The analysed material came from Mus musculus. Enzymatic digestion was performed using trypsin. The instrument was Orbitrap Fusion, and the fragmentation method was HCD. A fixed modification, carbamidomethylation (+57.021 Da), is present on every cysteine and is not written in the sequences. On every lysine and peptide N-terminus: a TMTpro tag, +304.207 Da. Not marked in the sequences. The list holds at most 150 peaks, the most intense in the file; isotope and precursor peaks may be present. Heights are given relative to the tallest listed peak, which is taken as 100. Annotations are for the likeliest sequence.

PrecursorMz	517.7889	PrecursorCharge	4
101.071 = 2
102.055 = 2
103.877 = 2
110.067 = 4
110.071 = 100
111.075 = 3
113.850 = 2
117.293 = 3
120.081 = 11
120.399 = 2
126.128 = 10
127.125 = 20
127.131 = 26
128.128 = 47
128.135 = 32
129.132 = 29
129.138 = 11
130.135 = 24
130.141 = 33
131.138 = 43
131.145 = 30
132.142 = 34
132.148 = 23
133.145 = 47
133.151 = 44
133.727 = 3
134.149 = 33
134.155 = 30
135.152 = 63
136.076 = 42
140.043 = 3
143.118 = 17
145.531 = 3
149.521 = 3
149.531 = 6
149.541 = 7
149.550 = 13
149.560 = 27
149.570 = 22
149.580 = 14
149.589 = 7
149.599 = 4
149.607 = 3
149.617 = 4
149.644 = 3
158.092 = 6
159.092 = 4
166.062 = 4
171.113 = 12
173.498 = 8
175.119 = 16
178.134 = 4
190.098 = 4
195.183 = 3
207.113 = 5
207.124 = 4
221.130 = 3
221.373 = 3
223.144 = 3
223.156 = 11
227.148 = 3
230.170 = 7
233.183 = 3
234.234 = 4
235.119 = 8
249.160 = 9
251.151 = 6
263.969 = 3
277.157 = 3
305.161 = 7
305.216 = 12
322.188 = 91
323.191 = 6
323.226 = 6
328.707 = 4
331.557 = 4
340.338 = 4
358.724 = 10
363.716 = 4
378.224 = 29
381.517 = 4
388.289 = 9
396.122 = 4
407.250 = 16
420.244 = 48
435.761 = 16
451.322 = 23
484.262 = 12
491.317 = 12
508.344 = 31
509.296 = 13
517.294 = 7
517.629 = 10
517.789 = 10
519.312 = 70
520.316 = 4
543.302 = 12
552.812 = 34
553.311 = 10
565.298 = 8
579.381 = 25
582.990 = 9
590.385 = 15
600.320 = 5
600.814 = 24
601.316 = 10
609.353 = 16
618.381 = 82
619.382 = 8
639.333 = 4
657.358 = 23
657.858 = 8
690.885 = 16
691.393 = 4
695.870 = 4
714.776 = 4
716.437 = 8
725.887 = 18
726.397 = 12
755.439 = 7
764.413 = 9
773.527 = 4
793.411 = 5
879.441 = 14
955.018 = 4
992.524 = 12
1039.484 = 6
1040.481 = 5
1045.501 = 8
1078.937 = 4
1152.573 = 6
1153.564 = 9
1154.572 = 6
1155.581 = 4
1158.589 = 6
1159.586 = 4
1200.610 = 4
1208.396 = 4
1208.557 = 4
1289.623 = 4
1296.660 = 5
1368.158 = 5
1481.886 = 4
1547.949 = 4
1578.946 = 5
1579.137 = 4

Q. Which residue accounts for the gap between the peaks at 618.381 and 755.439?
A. Between the peaks lies a gap of 137.058, matching histidine (H), for which the residue mass is 137.059.

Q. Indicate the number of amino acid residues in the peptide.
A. Length: 12 residues.

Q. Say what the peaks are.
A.
mz,ion
175.119,y1 +R
322.188,y2 +F
543.302,y6(2+)
1200.610,y7 +D
600.814,y7(2+)
657.358,y8(2+) +I
725.887,y9(2+) +H
484.262,y9(3+)
420.244,b1 +D
618.381,b3 +VV
755.439,b4 +H
378.224,b4(2+)
600.320,b8(2+)
582.990,b10(3+) +KD
158.092,y1-NH3
305.161,y2-NH3
491.317,a2
590.385,a3
517.789,p(4+)
223.156,internal-HI-CO
251.151,internal-HI
764.413,internal-DSEK
102.055,immonium E
110.071,immonium H
120.081,immonium F
305.216,cleaved tag
126.128,reporter ion
127.125,reporter ion
127.131,reporter ion
128.128,reporter ion
128.135,reporter ion
129.132,reporter ion
129.138,reporter ion
130.135,reporter ion
130.141,reporter ion
131.138,reporter ion
131.145,reporter ion
132.142,reporter ion
132.148,reporter ion
133.145,reporter ion
133.151,reporter ion
134.149,reporter ion
134.155,reporter ion
135.152,reporter ion
111.075,immonium H 13C
323.191,y2 13C
601.316,y7(2+) 13C
619.382,b3 13C
657.858,y8(2+) 13C

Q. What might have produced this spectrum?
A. DVVHIDSEKDFR
Assignment confidence: 99%